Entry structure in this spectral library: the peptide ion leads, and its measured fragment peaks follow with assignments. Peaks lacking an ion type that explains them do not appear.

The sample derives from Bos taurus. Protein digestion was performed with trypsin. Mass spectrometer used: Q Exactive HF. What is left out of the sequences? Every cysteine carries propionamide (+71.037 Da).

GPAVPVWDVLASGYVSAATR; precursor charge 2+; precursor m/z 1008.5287
155.08 (219)(b2)  169.13 (110)(VP-CO internal)  197.13 (111)(VP internal)  198.12 (57)(a3)
226.12 (756)(b3)  297.19 (635)(a4)  325.19 (226)(b4)  383.21 (56)(PVW internal)
498.23 (197)(PVWD internal)  505.27 (62)(y5)  521.31 (69)(b6)  597.30 (166)(PVWDV internal)
824.42 (173)(y8)  846.44 (62)(y16²⁺)  846.93 (82)(y16²⁺ iso1)  911.45 (336)(y9)
982.50 (407)(y10)  1095.57 (349)(y11)  1194.64 (215)(y12)  1309.67 (233)(y13)
1495.75 (206)(y14)  1496.76 (233)(y14 iso1)  1691.87 (999)(y16)
Probability: 0.99

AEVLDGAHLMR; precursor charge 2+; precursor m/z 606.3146
84.04 (67)(imm E-H2O)  86.10 (386)(imm L/I)  102.06 (90)(imm E)  104.05 (43)(imm M)
110.07 (44)(imm H)  173.09 (280)(a2)  175.12 (180)(y1)  185.16 (122)(VL-CO internal)
201.09 (999)(b2)  213.16 (83)(VL internal)  229.12 (48)(EV internal)  272.16 (99)(a3)
300.15 (459)(b3)  306.16 (95)(y2)  328.19 (93)(VLD internal)  342.68 (45)(y6²⁺)
400.20 (117)(y7²⁺)  419.24 (69)(y3)  456.74 (158)(y8²⁺)  506.28 (193)(y9²⁺)
556.30 (98)(y4)  561.79 (75)(y10-H2O²⁺)  627.34 (46)(y5)  684.36 (496)(y6)
799.39 (697)(y7)  912.47 (527)(y8)  1011.54 (202)(y9)
Probability: 0.99

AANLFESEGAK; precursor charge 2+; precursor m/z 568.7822
84.04 (190)(imm E-H2O)  84.08 (396)(imm K-NH3)  86.10 (999)(imm L/I)  87.06 (253)(imm N)
102.06 (207)(imm E)  115.09 (221)(a2)  120.08 (558)(imm F)  129.10 (626)(y1-H2O)
130.09 (110)(y1-NH3)  143.08 (260)(b2)  147.11 (232)(y1)  200.14 (134)(y2-H2O)
201.12 (191)(y2-NH3)  257.13 (448)(b3)  491.25 (118)(y5)  620.29 (194)(y6)
767.35 (636)(y7)  880.43 (132)(y8)
Probability: 0.99

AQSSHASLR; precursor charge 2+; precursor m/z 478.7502
84.04 (148)(imm Q-NH3)  101.07 (129)(imm Q)  110.07 (207)(imm H)  158.09 (119)(y1-NH3)
175.12 (509)(y1)  183.08 (514)(b2-NH3)  200.10 (821)(b2)  269.12 (112)(b3-H2O)
287.13 (193)(b3)  292.17 (348)(y5²⁺)  335.68 (235)(y6²⁺)  370.20 (137)(y7-H2O²⁺)
375.24 (179)(y3)  379.20 (398)(y7²⁺)  434.22 (264)(y8-H2O²⁺)  434.72 (600)(y8-NH3²⁺)
443.23 (153)(y8²⁺)  446.27 (494)(y4)  469.74 (135)(p-H2O²⁺)  583.33 (262)(y5)
670.37 (337)(y6)  757.39 (999)(y7)
Probability: 0.99